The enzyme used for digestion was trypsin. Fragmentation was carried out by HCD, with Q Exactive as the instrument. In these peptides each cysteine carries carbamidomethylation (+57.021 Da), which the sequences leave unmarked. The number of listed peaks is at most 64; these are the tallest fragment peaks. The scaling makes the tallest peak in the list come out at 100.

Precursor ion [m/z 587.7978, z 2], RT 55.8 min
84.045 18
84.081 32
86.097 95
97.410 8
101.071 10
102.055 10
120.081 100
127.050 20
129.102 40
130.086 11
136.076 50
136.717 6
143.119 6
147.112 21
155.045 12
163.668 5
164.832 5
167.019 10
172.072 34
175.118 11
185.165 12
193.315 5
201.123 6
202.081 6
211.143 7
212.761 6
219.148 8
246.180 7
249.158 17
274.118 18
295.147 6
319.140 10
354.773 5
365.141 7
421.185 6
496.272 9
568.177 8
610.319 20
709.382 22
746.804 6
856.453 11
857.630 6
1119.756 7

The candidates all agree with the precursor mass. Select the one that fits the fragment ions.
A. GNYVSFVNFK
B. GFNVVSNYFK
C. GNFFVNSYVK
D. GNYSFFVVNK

Answer: C
Matched b and y ions stand at 2 for A, 3 for B, 8 for C and 2 for D.

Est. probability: 0.99
Peak identities: 84.081 is imm(K-NH3); 120.081 is imm(F); 129.102 is y1-H2O; 130.086 is y1-NH3; 136.076 is imm(Y); 147.112 is y1; 155.045 is b2-NH3; 172.072 is b2; 202.081 is NS internal; 246.180 is y2; 319.140 is b3; 496.272 is y4; 610.319 is y5; 709.382 is y6; 856.453 is y7